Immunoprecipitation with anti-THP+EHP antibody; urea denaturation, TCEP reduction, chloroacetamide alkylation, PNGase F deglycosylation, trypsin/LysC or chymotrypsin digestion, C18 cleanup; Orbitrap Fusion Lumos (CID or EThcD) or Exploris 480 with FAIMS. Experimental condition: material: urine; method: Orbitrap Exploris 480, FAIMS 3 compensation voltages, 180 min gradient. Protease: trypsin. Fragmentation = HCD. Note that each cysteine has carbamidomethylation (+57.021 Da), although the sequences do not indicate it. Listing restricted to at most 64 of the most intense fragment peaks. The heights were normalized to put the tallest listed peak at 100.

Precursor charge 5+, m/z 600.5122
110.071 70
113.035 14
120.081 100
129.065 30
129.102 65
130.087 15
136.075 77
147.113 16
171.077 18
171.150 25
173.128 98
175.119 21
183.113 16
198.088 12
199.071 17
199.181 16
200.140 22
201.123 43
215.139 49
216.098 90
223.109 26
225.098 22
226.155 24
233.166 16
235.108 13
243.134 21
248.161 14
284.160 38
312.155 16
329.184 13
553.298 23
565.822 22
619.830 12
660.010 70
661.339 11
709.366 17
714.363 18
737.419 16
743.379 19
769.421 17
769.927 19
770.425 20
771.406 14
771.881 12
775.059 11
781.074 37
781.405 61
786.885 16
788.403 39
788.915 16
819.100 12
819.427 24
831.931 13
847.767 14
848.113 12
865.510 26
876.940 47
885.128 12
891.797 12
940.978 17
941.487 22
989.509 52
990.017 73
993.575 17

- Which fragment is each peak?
  120.081  immonium F
173.128  internal SI-CO
216.098  b2
136.075  immonium Y
990.017  y17(2+) iso1
110.071  immonium H
660.010  y17(3+)
129.102  y1-H2O
781.405  y20(3+) iso1
989.509  y17(2+)
215.139  internal LE-CO
876.940  y15(2+)
201.123  internal SI
781.074  y20(3+)
865.510  y8
819.427  y14(2+)
226.155  internal PK
553.298  y5
941.487  y16(2+) iso1
565.822  y10(2+)
243.134  internal LE
743.379  y19(3+)
714.363  y18(3+)
993.575  y9
199.071  b2-NH3
940.978  y16(2+)
312.155  b3-NH3
147.113  y1
183.113  internal SI-H2O
130.087  y1-NH3
248.161  y2
847.767  y22(3+)
329.184  b3
198.088  b2-H2O

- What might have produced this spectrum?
  TNLESILSYPKDFTCVHQALKGFTTK (secure)

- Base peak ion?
  Peak m/z 120.081 -> immonium F: the immonium ion of phenylalanine.

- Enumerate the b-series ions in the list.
  b2 and b3.